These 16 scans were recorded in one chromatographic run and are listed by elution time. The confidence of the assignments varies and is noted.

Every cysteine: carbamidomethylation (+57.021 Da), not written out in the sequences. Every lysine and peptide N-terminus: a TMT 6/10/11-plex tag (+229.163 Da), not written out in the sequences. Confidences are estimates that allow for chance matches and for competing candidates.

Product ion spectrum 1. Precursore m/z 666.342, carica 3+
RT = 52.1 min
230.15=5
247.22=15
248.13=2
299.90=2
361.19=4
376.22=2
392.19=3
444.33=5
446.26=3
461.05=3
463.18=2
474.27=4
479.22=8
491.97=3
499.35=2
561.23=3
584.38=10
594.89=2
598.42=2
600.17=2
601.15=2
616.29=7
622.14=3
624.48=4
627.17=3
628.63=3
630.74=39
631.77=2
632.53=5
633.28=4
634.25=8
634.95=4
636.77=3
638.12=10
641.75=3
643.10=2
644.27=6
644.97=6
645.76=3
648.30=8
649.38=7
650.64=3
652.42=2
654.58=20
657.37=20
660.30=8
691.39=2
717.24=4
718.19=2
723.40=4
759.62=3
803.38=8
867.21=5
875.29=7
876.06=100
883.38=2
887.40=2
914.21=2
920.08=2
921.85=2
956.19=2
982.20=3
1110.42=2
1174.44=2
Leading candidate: YNTDCVQGLTH(+15.99)SK
Reliability: very low, 35%
Explained peaks: 376.22 -> y(1); 444.33 -> y(6)^2; 446.26 -> y(2)-NH3; 463.18 -> y(2); 479.22 -> a(2); 584.38 -> b(8)^2; 598.42 -> y(3)-H2O; 616.29 -> y(3); 638.12 -> y(9)^2; 660.30 -> p-H2O^3; 691.39 -> b(10)^2; 723.40 -> b(4); 883.38 -> b(5); 887.40 -> y(6); 1110.42 -> b(7)

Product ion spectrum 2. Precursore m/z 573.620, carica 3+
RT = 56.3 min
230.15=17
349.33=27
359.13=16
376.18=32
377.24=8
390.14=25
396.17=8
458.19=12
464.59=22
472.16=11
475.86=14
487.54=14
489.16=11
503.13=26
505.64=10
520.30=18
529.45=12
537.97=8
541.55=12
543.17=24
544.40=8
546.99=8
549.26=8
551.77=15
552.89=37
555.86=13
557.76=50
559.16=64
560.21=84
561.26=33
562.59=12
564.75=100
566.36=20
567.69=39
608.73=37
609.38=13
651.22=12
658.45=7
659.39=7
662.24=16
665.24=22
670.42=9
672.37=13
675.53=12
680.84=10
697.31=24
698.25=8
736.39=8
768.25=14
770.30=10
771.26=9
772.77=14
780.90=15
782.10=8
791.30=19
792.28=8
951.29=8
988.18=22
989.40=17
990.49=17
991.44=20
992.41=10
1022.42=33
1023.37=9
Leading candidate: EW(+3.99)IECAHGIGGTR
Reliability: high, 90%
Protein match: NADH dehydrogenase [ubiquinone] iron-sulfur protein 5 (Ndufs5, Q99LY9) | Taxon: Mus musculus
Explained peaks: 349.33 -> y(7)^2; 359.13 -> b(1); 390.14 -> y(4); 396.17 -> b(4)^2; 464.59 -> y(9)^2; 503.13 -> y(5); 529.45 -> y(10)^2; 543.17 -> y(6)-NH3; 549.26 -> b(2); 560.21 -> y(6); 561.26 -> y(6) 13C; 567.69 -> p-H2O^3; 608.73 -> b(8)^2; 662.24 -> b(3); 665.24 -> b(9)^2; 680.84 -> y(12)^2; 697.31 -> y(7); 698.25 -> y(7) 13C; 768.25 -> y(8); 772.77 -> b(12)^2; 791.30 -> b(4); 792.28 -> b(4) 13C; 951.29 -> b(5); 1022.42 -> b(6); 1023.37 -> b(6) 13C

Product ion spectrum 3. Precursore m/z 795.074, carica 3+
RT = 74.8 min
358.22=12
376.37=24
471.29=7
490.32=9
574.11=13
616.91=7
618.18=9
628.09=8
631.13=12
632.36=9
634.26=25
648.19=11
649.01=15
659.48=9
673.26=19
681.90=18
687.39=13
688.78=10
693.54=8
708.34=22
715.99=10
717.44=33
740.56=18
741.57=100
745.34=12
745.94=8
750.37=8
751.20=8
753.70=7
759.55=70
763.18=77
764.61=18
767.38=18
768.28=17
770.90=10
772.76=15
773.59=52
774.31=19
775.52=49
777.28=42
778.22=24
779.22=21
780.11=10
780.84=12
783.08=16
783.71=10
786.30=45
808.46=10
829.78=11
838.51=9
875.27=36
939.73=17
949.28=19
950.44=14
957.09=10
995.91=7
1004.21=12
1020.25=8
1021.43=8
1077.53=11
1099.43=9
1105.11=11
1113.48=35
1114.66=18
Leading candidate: TIRDNFGGGNTAWEEEK with an M+1 precursor
Reliability: very high, 99%
Protein match: Protein disulfide isomerase Creld1 (Creld1, Q91XD7) | Taxon: Mus musculus
Explained peaks: 358.22 -> b(4)^2 or y(1)-H2O; 574.11 -> b(9)^2; 618.18 -> y(8)^2; 631.13 -> b(10)^2; 634.26 -> y(3); 681.90 -> b(11)^2; 708.34 -> b(12)-H2O^2; 717.44 -> b(12)^2; 745.34 -> y(4)-H2O; 763.18 -> y(4); 777.28 -> y(12)^2; 875.27 -> b(14)^2; 939.73 -> b(15)^2; 949.28 -> y(5); 950.44 -> y(5) 13C; 1004.21 -> b(16)^2; 1020.25 -> y(6)

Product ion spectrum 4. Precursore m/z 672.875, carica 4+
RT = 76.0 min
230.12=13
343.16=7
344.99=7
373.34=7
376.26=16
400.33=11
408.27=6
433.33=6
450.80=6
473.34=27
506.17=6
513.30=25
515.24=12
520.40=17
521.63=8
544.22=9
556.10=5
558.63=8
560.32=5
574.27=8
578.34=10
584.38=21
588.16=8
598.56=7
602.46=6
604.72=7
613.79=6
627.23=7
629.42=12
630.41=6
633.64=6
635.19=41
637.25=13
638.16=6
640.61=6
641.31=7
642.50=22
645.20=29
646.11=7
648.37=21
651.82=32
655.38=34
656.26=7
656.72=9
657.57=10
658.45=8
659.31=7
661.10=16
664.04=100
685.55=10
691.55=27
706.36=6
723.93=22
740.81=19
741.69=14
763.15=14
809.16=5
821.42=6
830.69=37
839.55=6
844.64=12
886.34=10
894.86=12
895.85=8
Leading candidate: no peptide assigned

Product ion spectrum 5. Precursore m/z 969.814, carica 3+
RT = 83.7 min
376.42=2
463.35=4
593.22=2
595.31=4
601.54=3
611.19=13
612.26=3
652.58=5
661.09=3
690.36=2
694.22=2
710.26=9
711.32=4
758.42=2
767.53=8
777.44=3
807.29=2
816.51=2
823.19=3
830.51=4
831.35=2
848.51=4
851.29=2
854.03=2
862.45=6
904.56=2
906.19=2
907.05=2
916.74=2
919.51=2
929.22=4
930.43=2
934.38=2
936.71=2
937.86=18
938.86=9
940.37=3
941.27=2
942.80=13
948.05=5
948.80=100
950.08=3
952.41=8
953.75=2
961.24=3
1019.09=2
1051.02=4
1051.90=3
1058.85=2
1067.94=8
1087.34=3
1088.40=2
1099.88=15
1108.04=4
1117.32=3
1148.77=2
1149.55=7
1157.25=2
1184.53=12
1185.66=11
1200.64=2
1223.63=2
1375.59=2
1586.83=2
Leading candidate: SYDVP(+15.99)PPPM(+15.99)EPDHPFYSNISK
Reliability: low, 45%
Explained peaks: 463.35 -> y(2); 595.31 -> b(3); 694.22 -> b(4); 710.26 -> y(10)-H2O^2 or y(10)-NH3^2; 767.53 -> y(11)^2; 777.44 -> y(5); 862.45 -> b(13)^2; 940.37 -> y(6); 941.27 -> y(6) 13C; 1051.02 -> y(16)^2; 1184.53 -> y(8); 1185.66 -> y(8) 13C; 1586.83 -> b(12)

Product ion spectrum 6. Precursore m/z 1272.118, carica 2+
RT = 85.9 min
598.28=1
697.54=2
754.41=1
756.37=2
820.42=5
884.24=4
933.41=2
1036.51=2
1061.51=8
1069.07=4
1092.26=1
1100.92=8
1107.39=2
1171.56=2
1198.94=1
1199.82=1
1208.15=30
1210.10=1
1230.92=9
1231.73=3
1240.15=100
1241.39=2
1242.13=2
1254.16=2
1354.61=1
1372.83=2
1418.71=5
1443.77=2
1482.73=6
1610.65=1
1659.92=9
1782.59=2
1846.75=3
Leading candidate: IP(+15.99)SAVGYQPTLATDM(+31.99)GTMQER
Reliability: very low, 30%
Alternatives: IPSAVGYQP(+15.99)TLATDM(+31.99)GTMQER - very low, 5%
Explained peaks under the best match: 884.24 -> y(7); 933.41 -> b(7); 1061.51 -> b(8); 1100.92 -> y(20)^2; 1171.56 -> y(10); 1372.83 -> b(11); 1443.77 -> b(12); 1482.73 -> y(13); 1659.92 -> b(14)

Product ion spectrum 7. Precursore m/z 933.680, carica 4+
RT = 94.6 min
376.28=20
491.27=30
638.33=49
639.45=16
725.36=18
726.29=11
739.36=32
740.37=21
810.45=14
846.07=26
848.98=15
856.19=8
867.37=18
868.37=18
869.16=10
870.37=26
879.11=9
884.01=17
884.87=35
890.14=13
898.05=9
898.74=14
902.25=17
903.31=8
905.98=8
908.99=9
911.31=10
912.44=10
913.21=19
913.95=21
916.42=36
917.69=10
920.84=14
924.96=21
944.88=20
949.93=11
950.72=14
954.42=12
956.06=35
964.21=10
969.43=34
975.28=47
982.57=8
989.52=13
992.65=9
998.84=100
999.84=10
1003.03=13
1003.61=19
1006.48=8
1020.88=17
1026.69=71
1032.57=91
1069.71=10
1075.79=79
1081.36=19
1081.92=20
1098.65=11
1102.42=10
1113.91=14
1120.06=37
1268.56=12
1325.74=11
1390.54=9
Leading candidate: M(+15.99)TVAHMW(+15.99)FDNQIHEADTTEDQSGTSFDK
Reliability: very low, 15%
Alternatives: MTVAHM(+15.99)W(+15.99)FDNQIHEADTTEDQSGTSFDK - very low, 10%; M(+15.99)TVAHM(+15.99)WFDNQIHEADTTEDQSGTSFDK - very low, 10%
Explained peaks under the best match: 376.28 -> y(1); 491.27 -> y(2); 638.33 -> y(3); 639.45 -> y(3) 13C; 725.36 -> y(4); 726.29 -> y(4) 13C; 916.42 -> b(6); 950.72 -> b(22)^3; 969.43 -> b(23)^3; 992.65 -> b(14)-H2O^2; 998.84 -> y(16)^2; 1032.57 -> b(25)^3; 1081.36 -> b(26)^3 or y(8)-NH3; 1098.65 -> y(8)

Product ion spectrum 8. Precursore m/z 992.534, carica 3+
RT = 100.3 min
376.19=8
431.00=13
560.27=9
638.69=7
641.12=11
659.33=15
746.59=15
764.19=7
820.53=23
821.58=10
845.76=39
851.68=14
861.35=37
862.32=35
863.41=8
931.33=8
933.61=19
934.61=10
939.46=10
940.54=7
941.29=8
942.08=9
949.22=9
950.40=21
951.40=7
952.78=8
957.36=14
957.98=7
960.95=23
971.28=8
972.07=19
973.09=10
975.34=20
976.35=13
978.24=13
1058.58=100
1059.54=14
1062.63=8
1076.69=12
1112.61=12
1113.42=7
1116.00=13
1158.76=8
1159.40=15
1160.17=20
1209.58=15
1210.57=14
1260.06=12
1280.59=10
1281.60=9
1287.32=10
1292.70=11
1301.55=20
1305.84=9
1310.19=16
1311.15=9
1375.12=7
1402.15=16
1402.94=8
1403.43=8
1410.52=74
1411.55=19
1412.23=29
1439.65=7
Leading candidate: QTTVSN(+0.98)SQQAYQEAFEISKK
Reliability: moderate, 80%
Alternatives: QTTVSNSQ(+0.98)QAYQEAFEISKK - very low, 15%
Protein match: 14-3-3 protein beta/alpha (Ywhab, Q9CQV8) | Taxon: Mus musculus
Explained peaks under the best match: 376.19 -> y(1); 560.27 -> b(3); 659.33 -> b(4); 820.53 -> y(3); 821.58 -> y(3) 13C; 861.35 -> b(6); 931.33 -> b(7)-NH3; 933.61 -> y(4); 934.61 -> y(4) 13C; 950.40 -> y(12)^2; 957.36 -> b(15)^2; 1062.63 -> y(5); 1116.00 -> y(15)^2; 1159.40 -> y(16)^2; 1209.58 -> y(6); 1210.57 -> y(6) 13C

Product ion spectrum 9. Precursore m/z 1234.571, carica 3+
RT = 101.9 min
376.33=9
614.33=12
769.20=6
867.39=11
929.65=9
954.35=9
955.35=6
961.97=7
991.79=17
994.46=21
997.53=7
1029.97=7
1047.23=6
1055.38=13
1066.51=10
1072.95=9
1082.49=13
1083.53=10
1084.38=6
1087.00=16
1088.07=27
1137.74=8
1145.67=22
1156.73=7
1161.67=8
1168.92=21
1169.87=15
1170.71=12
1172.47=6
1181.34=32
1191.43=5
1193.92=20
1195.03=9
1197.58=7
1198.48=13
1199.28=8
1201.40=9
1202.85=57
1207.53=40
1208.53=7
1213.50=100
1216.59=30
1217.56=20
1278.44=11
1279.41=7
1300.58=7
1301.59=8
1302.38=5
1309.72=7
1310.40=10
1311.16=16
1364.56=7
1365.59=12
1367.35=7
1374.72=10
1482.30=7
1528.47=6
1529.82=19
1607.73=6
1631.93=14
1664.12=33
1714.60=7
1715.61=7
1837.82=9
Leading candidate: MTVAHM(+15.99)WFDN(+0.98)QIHEADTTEDQSGATFDK with an M+1 precursor
Reliability: low, 60%
Alternatives: MTVAHM(+15.99)WFDNQ(+0.98)IHEADTTEDQSGATFDK with an M+1 precursor - very low, 30%
Protein match: Sodium/potassium-transporting ATPase subunit alpha-2 (Atp1a2, Q6PIE5) | Taxon: Mus musculus
Explained peaks under the best match: 376.33 -> y(1); 614.33 -> b(4)-H2O; 769.20 -> b(5); 867.39 -> y(6); 929.65 -> b(13)^2; 954.35 -> y(7); 955.35 -> y(7) 13C; 1029.97 -> b(15)^2; 1082.49 -> y(8); 1083.53 -> y(8) 13C; 1087.00 -> b(16)^2; 1137.74 -> b(17)^2; 1168.92 -> y(19)^2; 1197.58 -> y(9); 1300.58 -> y(21)^2; 1309.72 -> y(10)-NH3; 1310.40 -> b(20)^2; 1364.56 -> b(9); 1365.59 -> b(21)-NH3^2 or b(21)-H2O^2; 1607.73 -> b(11); 1714.60 -> y(14); 1715.61 -> y(14) 13C

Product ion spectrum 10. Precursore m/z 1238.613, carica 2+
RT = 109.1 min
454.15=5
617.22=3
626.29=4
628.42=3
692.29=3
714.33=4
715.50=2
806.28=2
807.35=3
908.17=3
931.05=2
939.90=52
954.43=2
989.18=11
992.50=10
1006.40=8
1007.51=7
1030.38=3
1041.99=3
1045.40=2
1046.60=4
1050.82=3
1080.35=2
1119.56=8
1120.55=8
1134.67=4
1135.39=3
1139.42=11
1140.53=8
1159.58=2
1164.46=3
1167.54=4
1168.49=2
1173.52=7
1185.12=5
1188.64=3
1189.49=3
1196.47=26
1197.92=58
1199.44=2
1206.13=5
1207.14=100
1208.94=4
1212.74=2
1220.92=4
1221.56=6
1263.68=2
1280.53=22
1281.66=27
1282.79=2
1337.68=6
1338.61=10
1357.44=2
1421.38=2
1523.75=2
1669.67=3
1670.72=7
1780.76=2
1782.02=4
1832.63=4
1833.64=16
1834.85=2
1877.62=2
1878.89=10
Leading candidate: DLYANTVLSGGTTM(+15.99)YP(+15.99)GIADR
Reliability: very low, 35%
Alternatives: DLYANTVLSGGTTM(+15.99)YP(+15.99)GLADR - very low, 35%
Explained peaks under the best match: 626.29 -> y(6)-H2O; 692.29 -> b(4); 806.28 -> b(5); 807.35 -> y(7); 954.43 -> y(8); 989.18 -> b(7)-NH3; 1006.40 -> b(7); 1119.56 -> b(8); 1139.42 -> y(10)-NH3; 1140.53 -> y(10)-NH3 13C; 1188.64 -> b(9)-H2O; 1189.49 -> b(9)-NH3; 1196.47 -> y(11)-NH3; 1263.68 -> b(10); 1669.67 -> b(14); 1670.72 -> y(16)

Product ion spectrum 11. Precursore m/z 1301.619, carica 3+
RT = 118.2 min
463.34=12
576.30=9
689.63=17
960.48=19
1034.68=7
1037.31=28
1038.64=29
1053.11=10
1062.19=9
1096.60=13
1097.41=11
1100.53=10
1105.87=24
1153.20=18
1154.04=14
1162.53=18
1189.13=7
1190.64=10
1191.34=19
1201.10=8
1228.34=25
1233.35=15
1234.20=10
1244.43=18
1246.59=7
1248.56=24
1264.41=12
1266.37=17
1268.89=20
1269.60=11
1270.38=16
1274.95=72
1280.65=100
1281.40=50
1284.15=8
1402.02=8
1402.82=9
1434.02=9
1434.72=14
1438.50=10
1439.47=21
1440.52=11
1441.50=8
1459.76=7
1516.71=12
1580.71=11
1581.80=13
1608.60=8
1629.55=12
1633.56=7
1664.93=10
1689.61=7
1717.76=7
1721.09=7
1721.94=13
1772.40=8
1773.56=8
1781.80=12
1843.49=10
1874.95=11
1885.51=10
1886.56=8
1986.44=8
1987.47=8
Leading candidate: ECENCDCLQGFQ(+0.98)LTHSLGGGTGSGM(+15.99)GTLLISK
Reliability: low, 55%
Alternatives: ECENCDCLQ(+0.98)GFQLTHSLGGGTGSGM(+15.99)GTLLISK - very low, 15%; ECEN(+0.98)CDCLQGFQLTHSLGGGTGSGM(+15.99)GTLLISK - very low, 5%
Explained peaks under the best match: 463.34 -> y(2); 576.30 -> y(3); 689.63 -> y(4); 960.48 -> y(7); 1037.31 -> b(6); 1062.19 -> b(15)^2; 1096.60 -> b(16)-H2O^2; 1105.87 -> b(16)^2; 1153.20 -> b(17)-H2O^2; 1190.64 -> b(18)^2; 1233.35 -> y(23)^2; 1434.02 -> y(26)^2; 1438.50 -> b(9); 1580.71 -> y(15); 1581.80 -> y(15) 13C; 1721.09 -> b(30)^2

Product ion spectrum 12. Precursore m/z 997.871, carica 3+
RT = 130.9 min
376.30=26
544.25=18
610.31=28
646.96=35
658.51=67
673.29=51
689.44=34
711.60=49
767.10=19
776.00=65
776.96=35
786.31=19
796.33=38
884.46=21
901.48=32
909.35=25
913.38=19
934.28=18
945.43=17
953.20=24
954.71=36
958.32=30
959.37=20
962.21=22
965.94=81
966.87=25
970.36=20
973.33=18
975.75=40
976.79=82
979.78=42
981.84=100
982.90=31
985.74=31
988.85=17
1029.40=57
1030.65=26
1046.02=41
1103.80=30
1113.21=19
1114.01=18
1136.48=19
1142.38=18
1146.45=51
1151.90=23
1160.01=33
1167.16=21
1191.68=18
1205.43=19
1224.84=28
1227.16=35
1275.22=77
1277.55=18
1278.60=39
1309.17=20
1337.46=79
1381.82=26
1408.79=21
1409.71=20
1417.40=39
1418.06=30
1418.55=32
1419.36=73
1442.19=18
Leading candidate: NVTELN(+0.98)EPLSNEERNLLSVAYK
Reliability: high, 85%
Alternatives: NVTELNEPLSN(+0.98)EERNLLSVAYK - very low, 10%
Protein match: 14-3-3 protein gamma (Ywhag, P61982) | Taxon: Mus musculus
Explained peaks under the best match: 376.30 -> y(1); 544.25 -> b(3); 610.31 -> y(3); 646.96 -> y(9)^2; 673.29 -> b(4); 711.60 -> y(10)^2; 767.10 -> y(11)-H2O^2; 776.00 -> y(11)^2; 786.31 -> b(5) or b(12)^2; 796.33 -> y(5); 884.46 -> b(6)-NH3; 901.48 -> b(6); 909.35 -> y(6); 981.84 -> y(15)^2; 985.74 -> b(15)^2; 1030.65 -> b(7); 1046.02 -> y(16)^2; 1103.80 -> y(17)^2; 1136.48 -> y(8); 1142.38 -> b(18)^2; 1160.01 -> y(18)^2; 1191.68 -> b(19)^2; 1224.84 -> y(19)^2; 1227.16 -> b(20)^2; 1275.22 -> y(20)^2; 1309.17 -> b(21)^2

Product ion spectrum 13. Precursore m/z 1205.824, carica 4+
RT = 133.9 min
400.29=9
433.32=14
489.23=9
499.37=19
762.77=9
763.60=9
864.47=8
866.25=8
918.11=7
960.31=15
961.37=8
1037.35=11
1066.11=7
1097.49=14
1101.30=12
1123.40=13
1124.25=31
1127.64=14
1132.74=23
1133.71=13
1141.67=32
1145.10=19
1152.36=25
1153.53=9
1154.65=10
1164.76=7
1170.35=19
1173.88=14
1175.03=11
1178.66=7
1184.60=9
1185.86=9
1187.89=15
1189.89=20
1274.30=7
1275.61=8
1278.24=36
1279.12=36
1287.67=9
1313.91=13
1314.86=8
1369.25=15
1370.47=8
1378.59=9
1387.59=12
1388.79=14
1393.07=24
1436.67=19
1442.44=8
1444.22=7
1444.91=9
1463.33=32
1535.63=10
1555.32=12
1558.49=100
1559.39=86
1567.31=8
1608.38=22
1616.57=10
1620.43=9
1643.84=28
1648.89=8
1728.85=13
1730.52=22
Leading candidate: GSDWLGDQDAIHYM(+15.99)TEQAPASVVELENYGMPFSRTEDGK with an M+2 precursor
Reliability: high, 85%
Protein match: Succinate dehydrogenase [ubiquinone] flavoprotein subunit, mitochondrial (Sdha, Q8K2B3) | Taxon: Mus musculus
Explained peaks: 433.32 -> y(2); 489.23 -> b(3); 762.77 -> b(12)^2; 918.11 -> b(14)^2; 960.31 -> b(7); 961.37 -> b(7) 13C; 1132.74 -> b(18)^2; 1274.30 -> b(10); 1278.24 -> y(21)^2; 1313.91 -> y(22)^2; 1378.59 -> y(10)-H2O; 1387.59 -> b(11); 1436.67 -> y(11)-NH3; 1442.44 -> y(24)^2; 1444.22 -> y(36)^3; 1535.63 -> b(26)-H2O^2; 1616.57 -> y(12); 1730.52 -> y(13)

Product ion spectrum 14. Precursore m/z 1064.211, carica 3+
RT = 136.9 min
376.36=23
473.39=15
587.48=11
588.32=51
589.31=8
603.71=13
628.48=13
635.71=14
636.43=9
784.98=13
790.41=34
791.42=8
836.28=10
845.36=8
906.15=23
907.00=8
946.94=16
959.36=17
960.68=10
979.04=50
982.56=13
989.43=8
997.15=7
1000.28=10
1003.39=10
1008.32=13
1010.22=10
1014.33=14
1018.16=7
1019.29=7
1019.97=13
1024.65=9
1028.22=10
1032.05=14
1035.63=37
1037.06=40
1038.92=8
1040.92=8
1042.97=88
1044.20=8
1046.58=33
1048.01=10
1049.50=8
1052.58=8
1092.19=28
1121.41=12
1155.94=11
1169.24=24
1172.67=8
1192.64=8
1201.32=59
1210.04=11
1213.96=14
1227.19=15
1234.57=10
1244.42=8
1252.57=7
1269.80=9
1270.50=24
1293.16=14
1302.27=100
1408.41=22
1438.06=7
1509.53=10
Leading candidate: IM(+15.99)RPTDVPDQGLLCDLLW(+31.99)SDPDK
Reliability: moderate, 75%
Alternatives: IMRPTDVP(+15.99)DQGLLCDLLW(+31.99)SDPDK - very low, 10%; IMRP(+15.99)TDVPDQGLLCDLLW(+31.99)SDPDK - very low, 5%
Explained peaks under the best match: 376.36 -> y(1); 588.32 -> y(3); 589.31 -> y(3) 13C; 784.98 -> b(12)^2; 790.41 -> y(5); 791.42 -> y(5) 13C; 959.36 -> b(6); 979.04 -> b(15)^2; 1008.32 -> y(6); 1035.63 -> b(16)^2; 1092.19 -> b(17)^2; 1121.41 -> y(7); 1201.32 -> b(18)^2; 1234.57 -> y(8); 1252.57 -> b(9)-H2O; 1270.50 -> b(9); 1293.16 -> b(20)-H2O^2; 1302.27 -> b(20)^2; 1408.41 -> b(22)^2; 1509.53 -> y(10)

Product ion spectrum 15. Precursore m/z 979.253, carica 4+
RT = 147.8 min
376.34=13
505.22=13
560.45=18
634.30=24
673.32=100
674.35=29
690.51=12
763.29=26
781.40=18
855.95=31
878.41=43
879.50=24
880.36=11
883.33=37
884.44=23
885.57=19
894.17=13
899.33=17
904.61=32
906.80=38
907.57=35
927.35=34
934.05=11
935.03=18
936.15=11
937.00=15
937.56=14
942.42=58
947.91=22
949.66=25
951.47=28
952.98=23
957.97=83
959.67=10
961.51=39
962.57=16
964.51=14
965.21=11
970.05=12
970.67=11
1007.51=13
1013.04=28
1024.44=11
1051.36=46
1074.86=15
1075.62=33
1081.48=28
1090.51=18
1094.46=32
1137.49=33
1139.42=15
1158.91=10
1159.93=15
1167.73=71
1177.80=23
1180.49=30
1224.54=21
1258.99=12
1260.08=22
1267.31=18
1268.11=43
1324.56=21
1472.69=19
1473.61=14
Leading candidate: CGLLPISP(+15.99)EALSLGDVAYHDYHGILVDEEEK
Reliability: very low, 35%
Explained peaks: 376.34 -> y(1); 505.22 -> y(2); 634.30 -> y(3); 673.32 -> b(4); 674.35 -> b(4) 13C; 763.29 -> y(4); 878.41 -> y(5); 879.50 -> y(5) 13C; 883.33 -> b(6); 884.44 -> b(6) 13C; 904.61 -> b(23)^3; 906.80 -> y(13)^2; 942.42 -> b(24)^3; 970.05 -> b(17)^2; 1013.04 -> b(26)^3; 1024.44 -> y(15)^2; 1051.36 -> b(18)^2 or b(27)^3; 1081.48 -> y(27)^3; 1090.51 -> y(7); 1094.46 -> b(28)^3; 1137.49 -> b(29)^3; 1159.93 -> y(18)^2; 1177.80 -> b(20)^2; 1180.49 -> b(30)^3; 1258.99 -> b(21)^2; 1260.08 -> y(20)^2; 1472.69 -> y(24)^2

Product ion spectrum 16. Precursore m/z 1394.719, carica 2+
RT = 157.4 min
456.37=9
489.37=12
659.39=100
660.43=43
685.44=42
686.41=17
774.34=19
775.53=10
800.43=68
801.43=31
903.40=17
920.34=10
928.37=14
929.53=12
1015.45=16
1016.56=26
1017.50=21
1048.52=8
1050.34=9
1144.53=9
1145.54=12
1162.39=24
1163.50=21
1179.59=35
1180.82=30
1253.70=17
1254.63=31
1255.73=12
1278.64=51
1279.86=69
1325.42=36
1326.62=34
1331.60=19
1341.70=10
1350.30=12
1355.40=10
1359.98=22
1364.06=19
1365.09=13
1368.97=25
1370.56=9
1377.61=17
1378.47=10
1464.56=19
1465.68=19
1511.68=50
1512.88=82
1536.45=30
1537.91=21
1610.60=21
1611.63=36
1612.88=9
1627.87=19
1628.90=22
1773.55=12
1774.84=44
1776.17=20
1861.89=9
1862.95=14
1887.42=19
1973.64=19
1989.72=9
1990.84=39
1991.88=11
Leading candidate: NN(+0.98)LSFIETSALDSTNVEEAFK
Reliability: low, 40%
Alternatives: N(+0.98)NLSFIETSALDSTNVEEAFK - very low, 15%
Explained peaks under the best match: 659.39 -> b(4); 660.43 -> b(4) 13C; 1048.52 -> b(7); 1253.70 -> y(9)

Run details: Source organism: Mus musculus. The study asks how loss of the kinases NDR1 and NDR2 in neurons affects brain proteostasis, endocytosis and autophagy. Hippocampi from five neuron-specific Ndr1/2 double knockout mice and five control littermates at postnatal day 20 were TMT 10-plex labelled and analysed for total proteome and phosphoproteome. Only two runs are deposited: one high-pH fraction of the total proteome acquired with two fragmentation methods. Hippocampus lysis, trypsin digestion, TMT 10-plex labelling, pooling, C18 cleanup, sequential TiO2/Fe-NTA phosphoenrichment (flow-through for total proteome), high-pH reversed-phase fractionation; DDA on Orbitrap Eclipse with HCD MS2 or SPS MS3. Conditions of this sample: strain: C57BL/6J background; material: hippocampus; time: postnatal day 20; extract: total proteome (phospho-enrichment flow-through), high-pH reversed-phase fraction; tmt mix: 5 control and 5 Ndr1/2 double knockout hippocampi; fraction: high-pH fraction 4. Cleavage enzyme: trypsin. For these measurements the instrument was Orbitrap Eclipse and fragmentation was done by CID. Expect fragment mass errors of up to 0.5 m/z.